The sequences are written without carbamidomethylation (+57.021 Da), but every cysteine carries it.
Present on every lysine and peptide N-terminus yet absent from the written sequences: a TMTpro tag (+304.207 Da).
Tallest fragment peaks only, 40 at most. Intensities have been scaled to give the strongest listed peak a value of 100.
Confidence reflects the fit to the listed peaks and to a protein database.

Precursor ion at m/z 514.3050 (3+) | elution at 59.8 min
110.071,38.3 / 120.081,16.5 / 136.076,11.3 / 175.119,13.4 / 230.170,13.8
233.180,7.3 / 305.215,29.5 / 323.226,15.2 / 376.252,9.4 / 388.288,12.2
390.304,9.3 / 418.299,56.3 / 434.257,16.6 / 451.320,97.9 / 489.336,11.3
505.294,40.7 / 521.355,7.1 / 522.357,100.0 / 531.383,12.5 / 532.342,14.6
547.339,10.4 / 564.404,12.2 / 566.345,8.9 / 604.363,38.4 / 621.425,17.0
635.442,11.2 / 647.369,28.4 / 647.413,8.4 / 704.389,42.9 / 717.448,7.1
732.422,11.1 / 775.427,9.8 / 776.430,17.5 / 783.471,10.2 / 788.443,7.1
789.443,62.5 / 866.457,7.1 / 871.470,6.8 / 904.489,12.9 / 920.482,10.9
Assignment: EAVQGMVAK
Match confidence: 99%
Competing matches: none
Mods: only the fixed ones
Molecular formula: C55[13C]14H119N13[15N]4O19S
Mass error: -0.5 ppm
Cleavages seen: 8 of 8
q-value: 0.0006
Observed mass: 1539.893 Da
Residues the ladder does not order: none
Assigned peaks: 305.215 -> whole tag; 434.257 -> b1; 451.320 -> y1; 505.294 -> b2; 522.357 -> y2; 604.363 -> b3; 621.425 -> y3; 732.422 -> b4; 789.443 -> b5; 920.482 -> b6

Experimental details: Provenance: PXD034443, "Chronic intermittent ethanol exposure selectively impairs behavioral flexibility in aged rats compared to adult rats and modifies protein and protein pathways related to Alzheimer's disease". The sample was obtained from Rattus norvegicus. Sample details: material: hippocampus; time: young adult (8 weeks old at start); tmt mix: ethanol gavage and water gavage rats; fraction: 4. Protease: trypsin. Acquired on Q Exactive HF.